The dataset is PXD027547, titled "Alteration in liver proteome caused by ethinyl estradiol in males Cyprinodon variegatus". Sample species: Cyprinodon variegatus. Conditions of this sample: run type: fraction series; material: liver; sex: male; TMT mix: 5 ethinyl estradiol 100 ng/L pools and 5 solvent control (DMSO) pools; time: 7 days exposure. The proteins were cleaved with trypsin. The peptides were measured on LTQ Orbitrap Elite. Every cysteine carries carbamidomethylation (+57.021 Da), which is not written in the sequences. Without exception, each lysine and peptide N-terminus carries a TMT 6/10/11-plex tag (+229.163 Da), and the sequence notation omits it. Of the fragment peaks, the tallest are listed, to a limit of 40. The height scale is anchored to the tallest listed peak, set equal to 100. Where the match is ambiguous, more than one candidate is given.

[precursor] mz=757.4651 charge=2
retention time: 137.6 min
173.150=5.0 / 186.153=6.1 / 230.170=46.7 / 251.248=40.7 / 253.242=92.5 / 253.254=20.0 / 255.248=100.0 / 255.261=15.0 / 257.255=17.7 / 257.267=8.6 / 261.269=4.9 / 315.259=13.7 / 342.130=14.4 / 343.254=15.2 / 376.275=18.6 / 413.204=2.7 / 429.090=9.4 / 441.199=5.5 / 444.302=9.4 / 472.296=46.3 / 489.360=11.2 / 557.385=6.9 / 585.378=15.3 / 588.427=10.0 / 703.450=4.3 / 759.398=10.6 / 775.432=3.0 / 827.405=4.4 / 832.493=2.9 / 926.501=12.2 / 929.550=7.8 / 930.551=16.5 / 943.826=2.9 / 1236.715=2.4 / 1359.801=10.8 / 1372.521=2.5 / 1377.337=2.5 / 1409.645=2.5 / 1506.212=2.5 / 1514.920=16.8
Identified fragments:
ion	m/z
cleaved tag	230.170
a1	315.259
internal PED	342.130
b1	343.254
y1	376.275
internal PEDV	441.199
a2	444.302
b2	472.296
y2	489.360
a3	557.385
b3	585.378
y3	588.427
y4	703.450
y5	832.493
b6	926.501
y6	929.550
Best candidate: LELPEDVIK
Posterior probability: 0.99
Next best: n/a
Modified residues: only the fixed ones | Formula: C64[13C]8H122N12[15N]2O20 | Calculated monoisotopic mass: 1512.9169 Da | Cleavage: one end was not made by the enzyme | Residues whose order the peaks leave open: none